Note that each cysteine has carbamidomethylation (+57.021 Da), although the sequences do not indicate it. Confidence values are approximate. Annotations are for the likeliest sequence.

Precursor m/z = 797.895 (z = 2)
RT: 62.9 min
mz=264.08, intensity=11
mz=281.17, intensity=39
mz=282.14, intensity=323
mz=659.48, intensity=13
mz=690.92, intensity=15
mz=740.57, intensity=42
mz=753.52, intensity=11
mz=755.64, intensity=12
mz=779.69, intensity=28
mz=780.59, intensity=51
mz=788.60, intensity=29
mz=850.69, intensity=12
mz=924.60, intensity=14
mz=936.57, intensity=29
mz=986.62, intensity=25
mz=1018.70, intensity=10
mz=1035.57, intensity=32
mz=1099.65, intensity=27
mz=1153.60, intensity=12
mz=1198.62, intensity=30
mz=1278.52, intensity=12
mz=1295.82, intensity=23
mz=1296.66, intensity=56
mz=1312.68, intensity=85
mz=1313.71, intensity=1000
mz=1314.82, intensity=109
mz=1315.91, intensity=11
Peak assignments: 282.14 -> y2, 659.48 -> y5, 740.57 -> y12(2+), 788.60 -> y6, 924.60 -> y7, 936.57 -> b8, 1035.57 -> b9, 1198.62 -> b10, 1295.82 -> b11-H2O, 1296.66 -> b11-NH3, 1313.71 -> b11, 1314.82 -> b11+i
First choice: DVLNNDK[Label:13C(6)15N(2)]EVYDPR[Label:13C(6)15N(4)]
P(correct): 0.99
Other candidates: none
Modifications: a heavy SILAC label on K7 and a heavy SILAC label on R13 | Explained intensity: 82% | Bonds covered: 7 of 12 | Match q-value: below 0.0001 | Precursor neutral mass: 1593.775 Da

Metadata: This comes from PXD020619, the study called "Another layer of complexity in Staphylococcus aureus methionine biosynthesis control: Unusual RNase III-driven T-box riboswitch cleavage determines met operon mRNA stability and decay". The sample was taken from Staphylococcus aureus subsp. aureus str. Newman. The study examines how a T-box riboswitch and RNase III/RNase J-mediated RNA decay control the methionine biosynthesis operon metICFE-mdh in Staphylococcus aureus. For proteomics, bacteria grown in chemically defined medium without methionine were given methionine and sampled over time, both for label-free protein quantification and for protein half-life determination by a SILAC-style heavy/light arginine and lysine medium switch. For digestion, trypsin was used. How were the ions fragmented? By CID. Low-resolution MS/MS; allow 0.5 m/z on fragment masses.